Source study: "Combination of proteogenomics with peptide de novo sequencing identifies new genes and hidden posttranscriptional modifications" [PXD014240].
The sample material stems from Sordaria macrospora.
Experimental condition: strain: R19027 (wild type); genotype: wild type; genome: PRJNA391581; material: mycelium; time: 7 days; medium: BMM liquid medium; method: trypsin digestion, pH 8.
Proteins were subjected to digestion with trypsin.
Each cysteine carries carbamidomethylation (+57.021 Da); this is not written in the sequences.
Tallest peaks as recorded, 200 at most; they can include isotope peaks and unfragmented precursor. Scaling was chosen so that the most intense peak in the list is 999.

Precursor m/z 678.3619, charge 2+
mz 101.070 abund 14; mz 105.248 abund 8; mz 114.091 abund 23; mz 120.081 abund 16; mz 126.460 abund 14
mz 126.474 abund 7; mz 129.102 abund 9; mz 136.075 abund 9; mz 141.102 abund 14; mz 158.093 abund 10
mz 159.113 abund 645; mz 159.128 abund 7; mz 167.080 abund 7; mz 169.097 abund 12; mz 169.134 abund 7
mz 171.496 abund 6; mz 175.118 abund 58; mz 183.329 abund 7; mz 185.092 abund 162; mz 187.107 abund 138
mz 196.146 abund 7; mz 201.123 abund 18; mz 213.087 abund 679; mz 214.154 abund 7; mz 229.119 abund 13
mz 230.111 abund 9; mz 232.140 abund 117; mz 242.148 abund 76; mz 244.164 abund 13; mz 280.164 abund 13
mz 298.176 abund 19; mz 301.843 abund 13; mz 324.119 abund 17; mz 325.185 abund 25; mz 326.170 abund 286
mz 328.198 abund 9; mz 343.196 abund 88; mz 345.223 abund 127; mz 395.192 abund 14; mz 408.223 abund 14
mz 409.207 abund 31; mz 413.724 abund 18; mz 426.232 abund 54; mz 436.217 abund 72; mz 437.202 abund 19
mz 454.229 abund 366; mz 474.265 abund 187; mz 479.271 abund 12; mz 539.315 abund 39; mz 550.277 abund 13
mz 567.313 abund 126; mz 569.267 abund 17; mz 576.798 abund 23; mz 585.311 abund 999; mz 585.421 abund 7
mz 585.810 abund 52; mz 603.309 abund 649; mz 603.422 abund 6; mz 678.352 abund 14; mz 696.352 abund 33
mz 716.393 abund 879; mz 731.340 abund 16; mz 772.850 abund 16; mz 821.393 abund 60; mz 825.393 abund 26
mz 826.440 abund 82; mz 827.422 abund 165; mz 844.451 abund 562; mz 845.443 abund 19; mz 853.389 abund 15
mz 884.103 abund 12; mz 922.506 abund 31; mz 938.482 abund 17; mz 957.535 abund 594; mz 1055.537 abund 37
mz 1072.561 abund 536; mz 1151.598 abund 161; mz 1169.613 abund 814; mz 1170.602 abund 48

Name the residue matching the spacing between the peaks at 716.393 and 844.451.
The distance between the peaks is 128.058, which fits the residue mass of glutamine (Q), 128.059.

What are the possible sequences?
{"SVPDLQIEELGR": "99%"}

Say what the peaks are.
101.070 [imm(Q)] | 158.093 [y_1-17] | 159.113 [a_2] | 169.097 [b_2-18] | 175.118 [y_1] | 185.092 [PD-28 internal] | 187.107 [b_2] | 201.123 [DL-28 internal] | 213.087 [PD internal] | 214.154 [LQ-28 internal] | 229.119 [DL internal] | 232.140 [y_2] | 242.148 [LQ internal] | 326.170 [PDL internal] | 328.198 [y_3-17] | 345.223 [y_3] | 413.724 [y_7-18^2] | 454.229 [PDLQ internal] | 474.265 [y_4] | 479.271 [y_8^2] | 567.313 [PDLQI internal] | 576.798 [y_10-17^2] | 585.311 [y_10^2] | 585.810 [y_10^2 M+1] | 603.309 [y_5] | 696.352 [PDLQIE internal] | 716.393 [y_6] | 826.440 [y_7-18] | 827.422 [y_7-17] | 844.451 [y_7] | 957.535 [y_8] | 1055.537 [y_9-17] | 1072.561 [y_9] | 1151.598 [y_10-18] | 1169.613 [y_10]

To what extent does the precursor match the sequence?
The error is 0.0 ppm, given a calculated m/z of 678.3619.

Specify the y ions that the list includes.
y1, y2, y3, y4, y5, y6, y7, y8, y9 and y10.

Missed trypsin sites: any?
No site was missed.

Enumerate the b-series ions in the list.
b2.